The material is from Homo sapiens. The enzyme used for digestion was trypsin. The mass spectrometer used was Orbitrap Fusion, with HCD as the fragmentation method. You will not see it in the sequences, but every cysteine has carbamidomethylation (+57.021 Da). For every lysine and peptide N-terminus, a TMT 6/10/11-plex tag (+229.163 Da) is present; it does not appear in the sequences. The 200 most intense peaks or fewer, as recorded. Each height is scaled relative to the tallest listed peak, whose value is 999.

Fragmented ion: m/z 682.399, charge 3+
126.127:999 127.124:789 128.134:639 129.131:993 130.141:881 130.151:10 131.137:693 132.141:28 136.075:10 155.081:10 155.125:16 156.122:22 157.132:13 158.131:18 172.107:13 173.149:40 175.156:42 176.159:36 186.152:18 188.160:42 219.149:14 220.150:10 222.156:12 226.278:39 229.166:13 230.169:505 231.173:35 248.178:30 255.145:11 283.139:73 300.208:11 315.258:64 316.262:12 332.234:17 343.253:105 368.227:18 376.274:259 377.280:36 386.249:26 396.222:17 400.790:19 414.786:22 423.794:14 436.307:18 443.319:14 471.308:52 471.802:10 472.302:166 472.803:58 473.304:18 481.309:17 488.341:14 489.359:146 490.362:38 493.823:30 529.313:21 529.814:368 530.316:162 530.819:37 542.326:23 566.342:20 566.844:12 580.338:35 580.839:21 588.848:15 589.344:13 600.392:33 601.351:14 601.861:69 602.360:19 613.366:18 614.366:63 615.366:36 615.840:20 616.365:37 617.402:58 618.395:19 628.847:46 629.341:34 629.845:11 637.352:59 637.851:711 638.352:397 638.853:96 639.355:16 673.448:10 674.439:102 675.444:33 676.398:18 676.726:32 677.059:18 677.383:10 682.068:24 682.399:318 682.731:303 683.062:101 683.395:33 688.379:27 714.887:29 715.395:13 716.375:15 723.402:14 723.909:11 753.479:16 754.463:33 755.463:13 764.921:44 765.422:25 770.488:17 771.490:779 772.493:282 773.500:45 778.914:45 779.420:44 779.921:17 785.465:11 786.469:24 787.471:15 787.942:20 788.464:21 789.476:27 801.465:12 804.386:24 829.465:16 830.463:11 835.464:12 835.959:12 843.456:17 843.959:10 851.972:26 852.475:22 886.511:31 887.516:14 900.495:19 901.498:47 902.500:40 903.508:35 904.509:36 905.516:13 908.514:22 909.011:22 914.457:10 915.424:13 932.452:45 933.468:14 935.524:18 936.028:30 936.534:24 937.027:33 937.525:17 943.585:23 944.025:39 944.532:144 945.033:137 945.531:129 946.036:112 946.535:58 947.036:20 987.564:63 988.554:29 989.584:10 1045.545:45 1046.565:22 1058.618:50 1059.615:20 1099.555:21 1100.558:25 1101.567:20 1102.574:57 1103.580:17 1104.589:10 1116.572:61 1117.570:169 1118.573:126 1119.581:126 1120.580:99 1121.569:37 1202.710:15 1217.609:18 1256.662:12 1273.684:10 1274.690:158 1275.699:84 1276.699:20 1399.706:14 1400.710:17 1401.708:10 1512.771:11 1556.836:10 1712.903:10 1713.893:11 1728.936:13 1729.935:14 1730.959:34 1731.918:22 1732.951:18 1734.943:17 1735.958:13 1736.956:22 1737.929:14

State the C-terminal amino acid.
That is lysine (K).

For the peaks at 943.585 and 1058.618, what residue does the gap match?
Gap: 115.033 | Match: aspartate (D) | Residue mass: 115.027

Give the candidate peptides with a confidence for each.
LQKDDTDPGQLK - 0.99

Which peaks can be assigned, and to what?
126.127 is reporter ion, 129.131 is reporter ion, 130.141 is reporter ion, 127.124 is reporter ion, 771.490 is y5, 637.851 is b7^2, 131.137 is reporter ion, 128.134 is reporter ion, 230.169 is intact tag, 638.352 is b7^2+i, 529.814 is b5^2, 682.399 is precursor^3, 682.731 is precursor^3+i, 772.493 is y5+i, 376.274 is y1, 472.302 is b4^2, 530.316 is b5^2+i, 1274.690 is b7, 489.359 is y2, 343.253 is b1, 674.439 is y4, 683.062 is precursor^3+2i, 638.853 is b7^2+2i, 1275.699 is b7+i, 283.139 is internal-PGQ, 315.258 is a1, 987.564 is y7, 472.803 is b4^2+i, 1102.574 is y8, 471.308 is b2, 1058.618 is b5, 628.847 is b7-18^2, 773.500 is y5+2i, 778.914 is b10^2, 779.420 is b10^2+i, 490.362 is y2+i, 530.819 is b5^2+2i, 377.280 is y1+i, 231.173 is intact tag+i, 580.338 is b6^2, 629.341 is b7-17^2, 683.395 is precursor^3+3i, 675.444 is y4+i, 754.463 is y5-17, 600.392 is y3-17, 676.726 is precursor-17^3, 886.511 is y6, 714.887 is b9^2, 132.141 is reporter ion+i, 851.972 is y11^2, 386.249 is y5^2, 943.585 is b4, 414.786 is b3^2, 852.475 is y11^2+i, 580.839 is b6^2+i, 1059.615 is b5+i, 1276.699 is b7+2i, 787.942 is y10^2, 1217.609 is y9, 473.304 is b4^2+2i, 677.059 is precursor-17^3+i, 676.398 is precursor-18^3, 779.921 is b10^2+2i, 396.222 is internal-PGQL, 843.456 is y11-17^2, 1103.580 is y8+i, 639.355 is b7^2+3i, 716.375 is internal-QKDD, 443.319 is a2, 887.516 is y6+i, 601.351 is internal-QKD, 755.463 is y5-17+i, 715.395 is b9^2+i, 835.464 is b11^2, 835.959 is b11^2+i, 316.262 is a1+i, 629.845 is b7-17^2+i, 1104.589 is y8+2i, 843.959 is y11-17^2+i, 155.081 is internal-PG, 1556.836 is b10

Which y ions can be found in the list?
y1, y2, y4, y5, y6, y7, y8, y9, y10 and y11.

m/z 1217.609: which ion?
At m/z 1217.609 the ion is y9, which denotes the last 9 residues (DDTDPGQLK), charge 1+.

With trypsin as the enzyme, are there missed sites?
missed=1; after K3.

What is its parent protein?
Origin recognition complex subunit 5 (ORC5, O43913), residues 281 to 292.